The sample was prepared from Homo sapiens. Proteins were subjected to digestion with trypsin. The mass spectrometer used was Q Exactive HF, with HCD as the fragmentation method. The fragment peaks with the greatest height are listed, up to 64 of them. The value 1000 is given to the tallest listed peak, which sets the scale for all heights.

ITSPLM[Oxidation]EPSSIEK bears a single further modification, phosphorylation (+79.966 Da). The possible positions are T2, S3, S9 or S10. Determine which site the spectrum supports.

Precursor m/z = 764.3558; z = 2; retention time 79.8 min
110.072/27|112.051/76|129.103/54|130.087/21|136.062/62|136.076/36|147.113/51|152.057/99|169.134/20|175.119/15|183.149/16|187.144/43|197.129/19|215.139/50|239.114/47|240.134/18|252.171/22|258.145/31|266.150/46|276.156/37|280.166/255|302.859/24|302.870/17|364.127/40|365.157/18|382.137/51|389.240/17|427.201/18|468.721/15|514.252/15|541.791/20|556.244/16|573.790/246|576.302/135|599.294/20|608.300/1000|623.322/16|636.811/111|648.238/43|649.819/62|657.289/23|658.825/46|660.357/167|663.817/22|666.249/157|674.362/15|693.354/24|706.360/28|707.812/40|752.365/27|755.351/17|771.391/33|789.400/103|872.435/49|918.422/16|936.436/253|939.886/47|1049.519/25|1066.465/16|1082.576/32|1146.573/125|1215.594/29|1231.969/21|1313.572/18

b2 at 215.139, y11^2 at 657.289 and y11 at 1313.572 will fit S3 but will not fit T2. S3, not S9, is consistent with y10^2 at 573.790, y6 at 660.357 and y8 at 936.436. What is seen for y10^2 at 573.790, y6 at 660.357 and y8 at 936.436 fits S3 and does not fit S10. It sits on S3: ITS[Phospho]PLM[Oxidation]EPSSIEK.

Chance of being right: 99%
Assigned peaks:
129.103,y1-H2O
130.087,y1-NH3
147.113,y1
187.144,a2
197.129,b2-H2O
215.139,b2
258.145,y2-H2O
276.156,y2
364.127,b3-H2O
382.137,b3
389.240,y3
468.721,y8^2
514.252,internal-PSSIE
541.791,y10-CH4SO^2
573.790,y10^2
608.300,y11-H3PO4^2
657.289,y11^2
658.825,y12-H3PO4^2
660.357,y6
707.812,y12^2
755.351,parent-H2O^2
771.391,y7-H2O
789.400,y7
872.435,y8-CH4SO
918.422,y8-H2O
936.436,y8
1049.519,y9
1082.576,y10-CH4SO
1146.573,y10
1215.594,y11-H3PO4
1313.572,y11